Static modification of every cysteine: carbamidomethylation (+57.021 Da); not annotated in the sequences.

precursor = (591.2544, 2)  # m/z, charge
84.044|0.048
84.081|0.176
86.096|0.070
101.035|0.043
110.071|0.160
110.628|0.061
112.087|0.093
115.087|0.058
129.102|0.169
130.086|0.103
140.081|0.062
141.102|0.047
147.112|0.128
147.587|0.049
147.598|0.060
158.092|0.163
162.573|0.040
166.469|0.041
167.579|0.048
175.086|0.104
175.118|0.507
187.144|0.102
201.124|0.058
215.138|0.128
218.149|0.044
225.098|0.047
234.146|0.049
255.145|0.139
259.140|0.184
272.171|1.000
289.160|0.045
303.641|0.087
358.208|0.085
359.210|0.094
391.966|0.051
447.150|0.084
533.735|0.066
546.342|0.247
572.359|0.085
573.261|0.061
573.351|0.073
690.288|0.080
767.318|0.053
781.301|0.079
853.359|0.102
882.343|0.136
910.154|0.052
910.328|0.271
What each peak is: 84.044 immonium E-H2O, 112.087 immonium R-NH3, 158.092 y1-NH3, 175.118 y1, 255.145 y2-NH3, 272.171 y2, 447.150 b7-NH3++, 533.735 y8++, 690.288 y5, 781.301 b6, 853.359 y6, 882.343 a7, 910.328 b7
Top candidate: DGRYCQ[+0.9840]EPR
P(correct): 98%
Formula: C47H72N16O18S
Calculated mass: 1180.4931 Da
Matched intensity: 48%
Source protein: Leucine-rich PPR motif-containing protein, mitochondrial (LRPPRC, P42704)
Taxon: Homo sapiens
Precursor neutral mass: 1180.494 Da
Residues whose order the peaks leave open: G2-R3, C5-Q6

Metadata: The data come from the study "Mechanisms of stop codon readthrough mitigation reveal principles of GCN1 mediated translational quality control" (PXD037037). The study covers Caenorhabditis elegans and Homo sapiens. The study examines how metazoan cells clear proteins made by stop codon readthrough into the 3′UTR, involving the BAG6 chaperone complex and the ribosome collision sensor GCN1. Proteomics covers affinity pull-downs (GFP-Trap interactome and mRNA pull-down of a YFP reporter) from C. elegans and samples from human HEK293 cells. Proteins were subjected to digestion with trypsin. Run on Q Exactive HF, fragmented with HCD.